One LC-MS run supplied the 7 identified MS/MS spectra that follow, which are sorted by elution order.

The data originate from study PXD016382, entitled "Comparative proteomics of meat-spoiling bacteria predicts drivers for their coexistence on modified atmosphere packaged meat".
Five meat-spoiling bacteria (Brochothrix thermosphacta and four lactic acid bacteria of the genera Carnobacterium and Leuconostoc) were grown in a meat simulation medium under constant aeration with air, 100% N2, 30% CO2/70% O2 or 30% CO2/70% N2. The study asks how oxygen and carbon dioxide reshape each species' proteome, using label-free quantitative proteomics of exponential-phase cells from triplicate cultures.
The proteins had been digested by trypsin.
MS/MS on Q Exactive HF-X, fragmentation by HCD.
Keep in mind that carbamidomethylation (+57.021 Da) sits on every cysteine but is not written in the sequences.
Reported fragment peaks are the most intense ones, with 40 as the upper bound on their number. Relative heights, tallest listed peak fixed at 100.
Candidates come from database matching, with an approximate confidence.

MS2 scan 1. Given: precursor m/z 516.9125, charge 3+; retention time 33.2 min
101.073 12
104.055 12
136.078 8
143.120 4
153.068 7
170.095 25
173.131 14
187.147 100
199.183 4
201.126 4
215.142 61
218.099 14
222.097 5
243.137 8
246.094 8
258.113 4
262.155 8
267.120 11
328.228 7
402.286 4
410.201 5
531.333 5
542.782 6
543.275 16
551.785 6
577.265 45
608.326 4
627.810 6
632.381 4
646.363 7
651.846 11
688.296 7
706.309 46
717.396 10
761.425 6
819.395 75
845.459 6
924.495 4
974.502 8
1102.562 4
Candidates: {"MYSDQYEESIRK": "90%"}
Mass error: +14.9 ppm
Intensity explained: 9%
Peak annotations: 104.055 Imm-M | 136.078 Imm-Y | 267.120 a2+ | 627.810 y10++ | 632.381 y5+ | 761.425 y6+ | 924.495 y7+

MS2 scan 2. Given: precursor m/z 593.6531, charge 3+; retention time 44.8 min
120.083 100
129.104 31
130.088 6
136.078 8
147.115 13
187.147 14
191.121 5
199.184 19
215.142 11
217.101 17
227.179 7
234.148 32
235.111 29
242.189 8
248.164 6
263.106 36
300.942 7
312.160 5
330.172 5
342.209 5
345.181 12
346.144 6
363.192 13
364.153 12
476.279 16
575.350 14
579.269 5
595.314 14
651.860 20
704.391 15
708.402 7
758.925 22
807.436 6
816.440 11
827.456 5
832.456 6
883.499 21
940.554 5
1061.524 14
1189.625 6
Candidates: {"FDTILKDNGAEVIESK": "99%"}
Mass error: +15.5 ppm
Intensity explained: 87%
From protein: Small ribosomal subunit protein bS6 (rpsF, A0A2R8A4M3)
Protein's organism: Carnobacterium divergens
Peak annotations: 120.083 Imm-F | 129.104 y1-H2O+ | 130.088 y1-NH3+ | 147.115 y1+ | 187.147 internal-TI-CO | 199.184 internal-IL-CO | 215.142 internal-TI | 227.179 internal-IL | 234.148 y2+ | 235.111 a2+ | 242.189 internal-LK | 263.106 b2+ | 312.160 internal-DTI-H2O | 330.172 internal-DTI | 342.209 internal-EVI | 345.181 y3-H2O+ | 346.144 b3-H2O+ | 363.192 y3+ | 364.153 b3+ | 476.279 y4+ | 575.350 y5+ | 595.314 y11++ | 651.860 y12++ | 704.391 y6+ | 708.402 y13++ | 758.925 y14++ | 807.436 y15-H2O++ | 816.440 y15++ | 832.456 y8+ | 1061.524 y10+ | 1189.625 y11+

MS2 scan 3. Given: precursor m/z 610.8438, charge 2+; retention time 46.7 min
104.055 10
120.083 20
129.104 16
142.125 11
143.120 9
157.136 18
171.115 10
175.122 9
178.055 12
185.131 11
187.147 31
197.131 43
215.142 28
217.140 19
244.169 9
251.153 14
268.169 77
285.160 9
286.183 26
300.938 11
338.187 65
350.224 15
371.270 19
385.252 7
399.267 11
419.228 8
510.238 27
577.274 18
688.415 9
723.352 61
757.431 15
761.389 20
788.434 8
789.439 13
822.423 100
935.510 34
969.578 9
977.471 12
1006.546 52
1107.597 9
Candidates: {"LTAIVNVGDYR": "99%"}
Mass error: +13.9 ppm
Intensity explained: 70%
Peak annotations: 157.136 internal-AI-CO | 175.122 y1+ | 185.131 internal-AI | 187.147 a2+ | 197.131 b2-H2O+ | 215.142 b2+ | 268.169 b3-H2O+ | 286.183 b3+ | 338.187 y2+ | 371.270 a4+ | 385.252 internal-TAIV | 399.267 b4+ | 510.238 y4+ | 723.352 y6+ | 822.423 y7+ | 935.510 y8+ | 1006.546 y9+ | 1107.597 y10+

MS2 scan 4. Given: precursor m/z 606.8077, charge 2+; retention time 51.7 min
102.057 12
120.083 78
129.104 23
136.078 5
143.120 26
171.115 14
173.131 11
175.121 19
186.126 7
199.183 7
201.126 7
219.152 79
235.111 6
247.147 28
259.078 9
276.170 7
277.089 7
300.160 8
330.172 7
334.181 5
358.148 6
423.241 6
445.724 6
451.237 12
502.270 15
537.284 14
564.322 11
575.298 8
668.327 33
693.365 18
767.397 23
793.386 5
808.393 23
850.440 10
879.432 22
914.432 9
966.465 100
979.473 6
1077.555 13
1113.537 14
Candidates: {"VFSADEIFER": "99%"}
Mass error: +15.3 ppm
Intensity explained: 59%
Peak annotations: 102.057 Imm-E | 120.083 Imm-F | 175.121 y1+ | 219.152 a2+ | 235.111 internal-FS | 247.147 b2+ | 334.181 b3+ | 451.237 y3+ | 564.322 y4+ | 693.365 y5+ | 808.393 y6+ | 879.432 y7+ | 966.465 y8+ | 1113.537 y9+
Probable co-eluting peptide: GLEM(+15.99)VMNTFR [z=2] - 171.115 b2+ | 300.160 b3+ | 423.241 y3+ | 537.284 y4+ | 668.327 y5+ | 767.397 y6+ | 914.432 y7+

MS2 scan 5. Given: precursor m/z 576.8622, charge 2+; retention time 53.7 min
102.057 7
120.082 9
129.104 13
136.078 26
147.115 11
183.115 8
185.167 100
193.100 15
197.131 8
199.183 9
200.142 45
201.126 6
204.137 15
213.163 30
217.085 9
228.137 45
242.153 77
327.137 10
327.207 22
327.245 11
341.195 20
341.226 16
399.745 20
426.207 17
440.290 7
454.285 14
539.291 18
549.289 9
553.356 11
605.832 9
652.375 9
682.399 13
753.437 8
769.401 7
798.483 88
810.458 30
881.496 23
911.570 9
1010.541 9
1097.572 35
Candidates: {"AGLLPNDVILK": "90%"}
Mass error: +16.0 ppm
Intensity explained: 32%
Peak annotations: 129.104 y1-H2O+ | 147.115 y1+ | 242.153 b3+ | 327.137 internal-PND | 399.745 y7++ | 426.207 internal-PNDV | 539.291 internal-PNDVI | 652.375 internal-PNDVIL | 798.483 y7+ | 911.570 y8+

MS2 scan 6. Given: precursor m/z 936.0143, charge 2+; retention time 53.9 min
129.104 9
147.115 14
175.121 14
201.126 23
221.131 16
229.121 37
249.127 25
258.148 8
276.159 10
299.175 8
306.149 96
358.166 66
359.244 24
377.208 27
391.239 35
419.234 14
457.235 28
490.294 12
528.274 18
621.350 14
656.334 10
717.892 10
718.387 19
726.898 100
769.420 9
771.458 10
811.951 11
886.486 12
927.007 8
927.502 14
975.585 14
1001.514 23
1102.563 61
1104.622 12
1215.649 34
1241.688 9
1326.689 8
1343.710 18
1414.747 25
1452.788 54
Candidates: {"TFGIPNHEGLTTLLTEK": "99%"}
Mass error: +16.2 ppm
Intensity explained: 55%
From protein: Tyrosine-protein kinase CpsD (CKN69_01920, A0A2R7ZYZ3)
Protein's organism: Carnobacterium divergens
Peak annotations: 129.104 y1-H2O+ | 147.115 y1+ | 221.131 a2+ | 249.127 b2+ | 258.148 y2-H2O+ | 276.159 y2+ | 306.149 b3+ | 377.208 y3+ | 391.239 a4+ | 419.234 b4+ | 490.294 y4+ | 621.350 y11++ | 717.892 y13-H2O++ | 718.387 y13-NH3++ | 726.898 y13++ | 811.951 y15++ | 927.007 precursor-H2O++ | 927.502 precursor-NH3++ | 975.585 y9+ | 1104.622 y10+ | 1241.688 y11+ | 1452.788 y13+
Probable co-eluting peptide: DLEVAQLTDDNANIALR [z=2] - 175.121 y1+ | 229.121 b2+ | 358.166 b3+ | 359.244 y3+ | 457.235 b4+ | 528.274 b5+ | 656.334 b6+ | 769.420 b7+ | 771.458 y7+ | 886.486 y8+ | 1001.514 y9+ | 1102.563 y10+ | 1215.649 y11+ | 1343.710 y12+ | 1414.747 y13+

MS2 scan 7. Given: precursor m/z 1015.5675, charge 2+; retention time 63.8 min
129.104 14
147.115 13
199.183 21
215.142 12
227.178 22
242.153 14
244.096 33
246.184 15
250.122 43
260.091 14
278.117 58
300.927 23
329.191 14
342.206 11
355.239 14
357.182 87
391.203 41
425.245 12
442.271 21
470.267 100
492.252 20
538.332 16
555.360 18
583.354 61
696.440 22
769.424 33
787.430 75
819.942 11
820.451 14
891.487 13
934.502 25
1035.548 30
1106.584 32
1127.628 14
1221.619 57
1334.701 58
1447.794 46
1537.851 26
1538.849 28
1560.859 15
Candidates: {"LIDGAIILDATFPTAEIEK": "99%"}
Mass error: +10.9 ppm
Intensity explained: 69%
Peak annotations: 129.104 y1-H2O+ | 147.115 y1+ | 199.183 a2+ | 227.178 b2+ | 242.153 internal-GAI | 244.096 internal-DGA | 342.206 b3+ | 355.239 internal-GAII | 357.182 internal-IDGA | 442.271 a5+ | 470.267 b5+ | 555.360 a6+ | 583.354 b6+ | 696.440 b7+ | 769.424 y7-H2O+ | 787.430 y7+ | 934.502 y8+ | 1035.548 y9+ | 1106.584 y10+ | 1221.619 y11+ | 1334.701 y12+ | 1447.794 y13+ | 1560.859 y14+